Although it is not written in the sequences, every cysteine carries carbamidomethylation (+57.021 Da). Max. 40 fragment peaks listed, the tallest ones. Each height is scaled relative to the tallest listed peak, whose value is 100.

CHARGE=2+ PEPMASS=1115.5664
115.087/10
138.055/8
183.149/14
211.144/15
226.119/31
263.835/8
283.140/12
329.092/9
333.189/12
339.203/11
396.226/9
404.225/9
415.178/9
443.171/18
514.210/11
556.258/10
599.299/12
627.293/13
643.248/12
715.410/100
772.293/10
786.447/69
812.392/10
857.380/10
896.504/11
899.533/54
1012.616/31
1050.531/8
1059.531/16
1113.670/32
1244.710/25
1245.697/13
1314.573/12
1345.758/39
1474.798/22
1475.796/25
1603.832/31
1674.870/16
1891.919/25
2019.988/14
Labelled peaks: {"333.19": "y3", "404.23": "y4", "715.41": "y7", "786.45": "y8", "899.53": "y9", "1012.62": "y10", "1113.67": "y11", "1244.71": "y12", "1345.76": "y13", "1474.80": "y14", "1603.83": "y15", "1674.87": "y16", "1891.92": "y18", "2019.99": "y19", "211.14": "b2", "339.20": "b3", "396.23": "b4", "556.26": "b5", "627.29": "b6", "1314.57": "b12-NH3", "183.15": "a2", "599.30": "a6", "226.12": "internal-PQ", "283.14": "internal-PQG", "443.17": "internal-PQGC", "514.21": "internal-PQGCA", "643.25": "internal-PQGCAE", "1475.80": "y14 isotope"}
Top hit: LPQGCAEQ(+0.98)TMTLLAPTLAASR (0.99)
Modifications: deamidation on Q8
Theoretical neutral mass: 2229.1133 Da
Share of listed intensity explained: 85%
Bonds covered: 15 of 20
Order not shown by the fragments: L1-P2, P15-L17, A19-R21

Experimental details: The peptides come from proteins digested with trypsin. Analysis was carried out on Q Exactive.